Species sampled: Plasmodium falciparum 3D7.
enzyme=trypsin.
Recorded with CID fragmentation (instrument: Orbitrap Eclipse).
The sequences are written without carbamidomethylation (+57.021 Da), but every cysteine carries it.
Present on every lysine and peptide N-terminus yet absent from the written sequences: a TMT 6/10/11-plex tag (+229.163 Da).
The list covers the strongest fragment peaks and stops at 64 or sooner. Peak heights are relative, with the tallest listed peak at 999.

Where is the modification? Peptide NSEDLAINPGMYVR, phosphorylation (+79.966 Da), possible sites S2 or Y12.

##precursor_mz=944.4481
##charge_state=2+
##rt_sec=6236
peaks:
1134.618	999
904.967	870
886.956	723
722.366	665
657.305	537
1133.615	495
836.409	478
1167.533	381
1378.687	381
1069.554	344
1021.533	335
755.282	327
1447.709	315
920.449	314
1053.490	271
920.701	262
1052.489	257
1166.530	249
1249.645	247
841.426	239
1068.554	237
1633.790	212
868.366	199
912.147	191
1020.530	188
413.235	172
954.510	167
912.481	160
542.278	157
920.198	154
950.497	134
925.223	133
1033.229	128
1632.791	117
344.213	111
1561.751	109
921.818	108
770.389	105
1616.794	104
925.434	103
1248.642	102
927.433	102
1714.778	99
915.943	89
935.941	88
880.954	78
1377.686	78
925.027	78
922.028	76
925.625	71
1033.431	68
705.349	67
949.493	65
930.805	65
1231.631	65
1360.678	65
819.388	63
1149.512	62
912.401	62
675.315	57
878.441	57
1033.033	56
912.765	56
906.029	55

The modified residue is S2: NS[Phospho]EDLAINPGMYVR. A modification at S2 accounts for y6 at 722.366, y7 at 836.409 and y10 at 1133.615, whereas one at Y12 does not.

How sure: 99%
Assigned peaks: y6 at 722.366 | b4-98 at 657.305 | y10 at 1133.615 | y7 at 836.409 | b4 at 755.282 | b7 13C at 1053.490 | b7 at 1052.489 | b8 at 1166.530 | b6-98 at 841.426 | b8-98 at 1068.554 | b5 at 868.366 | y9 at 1020.530 | b2-98 at 413.235 | b7-98 at 954.510 | b3-98 at 542.278 | b1 at 344.213 | b5-98 at 770.389 | y11 at 1248.642 | p-17^2+ at 935.941 | y12 at 1377.686 | y8 at 949.493 | y7-17 at 819.388 | b8-17 at 1149.512